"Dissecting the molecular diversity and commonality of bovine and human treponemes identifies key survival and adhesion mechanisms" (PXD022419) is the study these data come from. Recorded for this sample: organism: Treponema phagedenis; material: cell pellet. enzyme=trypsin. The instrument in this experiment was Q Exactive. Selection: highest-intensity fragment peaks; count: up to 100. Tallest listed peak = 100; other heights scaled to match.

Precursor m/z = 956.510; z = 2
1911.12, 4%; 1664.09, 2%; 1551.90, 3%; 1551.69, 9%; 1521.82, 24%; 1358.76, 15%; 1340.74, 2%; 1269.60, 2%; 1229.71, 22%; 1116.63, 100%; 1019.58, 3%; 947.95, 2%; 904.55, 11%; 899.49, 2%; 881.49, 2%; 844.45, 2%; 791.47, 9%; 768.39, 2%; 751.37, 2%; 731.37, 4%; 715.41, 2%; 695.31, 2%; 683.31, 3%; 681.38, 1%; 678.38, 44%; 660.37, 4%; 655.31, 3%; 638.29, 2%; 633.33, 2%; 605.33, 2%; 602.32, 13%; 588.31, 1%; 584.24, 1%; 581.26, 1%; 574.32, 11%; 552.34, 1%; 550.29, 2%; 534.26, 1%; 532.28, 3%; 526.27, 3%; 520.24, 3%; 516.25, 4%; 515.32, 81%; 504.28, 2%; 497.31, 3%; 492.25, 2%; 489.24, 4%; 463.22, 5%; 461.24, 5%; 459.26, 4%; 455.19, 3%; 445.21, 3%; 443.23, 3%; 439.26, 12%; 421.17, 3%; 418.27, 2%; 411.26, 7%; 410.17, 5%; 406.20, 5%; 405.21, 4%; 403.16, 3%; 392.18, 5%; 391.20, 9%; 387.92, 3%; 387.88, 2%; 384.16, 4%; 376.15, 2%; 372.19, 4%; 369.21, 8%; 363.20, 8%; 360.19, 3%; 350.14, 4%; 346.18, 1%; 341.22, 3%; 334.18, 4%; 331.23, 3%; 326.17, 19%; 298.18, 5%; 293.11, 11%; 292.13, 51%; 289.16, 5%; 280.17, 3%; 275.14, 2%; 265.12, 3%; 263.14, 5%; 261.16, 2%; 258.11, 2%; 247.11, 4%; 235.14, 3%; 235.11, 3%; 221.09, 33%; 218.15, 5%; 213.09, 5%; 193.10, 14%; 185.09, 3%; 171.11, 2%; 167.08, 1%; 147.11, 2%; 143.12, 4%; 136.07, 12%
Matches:
#1 GYAVYELPDLIYPSIAK [99%]
PTMs: none; Formula: C92H138N18O26; Share of listed intensity explained: 79%; Residues the ladder does not order: G1-Y2
Assignments: 136.07 Imm-Y, 143.12 internal-AV-CO, 147.11 y1, 167.08 internal-PS-H2O, 171.11 internal-AV, 185.09 internal-PS, 193.10 a2, 213.09 internal-PD, 218.15 y2, 221.09 b2, 235.11 internal-YA, 235.14 internal-VY-CO, 263.14 internal-VY, 265.12 internal-YE-CO, 280.17 internal-PSI-H2O, 292.13 b3, 293.11 internal-YE, 298.18 internal-PSI, 326.17 internal-LPD, 331.23 y3, 334.18 internal-YAV, 363.20 a4, 369.21 internal-PSIA, 391.20 b4, 392.18 internal-VYE, 406.20 internal-YEL, 418.27 y4, 439.26 internal-LPDL, 461.24 internal-IYPS, 463.22 internal-AVYE, 497.31 y5-H2O, 515.32 y5, 602.32 internal-PDLIY, 655.31 a6, 660.37 y6-H2O, 678.38 y6, 683.31 b6, 791.47 y7, 904.55 y8, 1019.58 y9, 1116.63 y10, 1229.71 y11, 1340.74 y12-H2O, 1358.76 y12, 1521.82 y13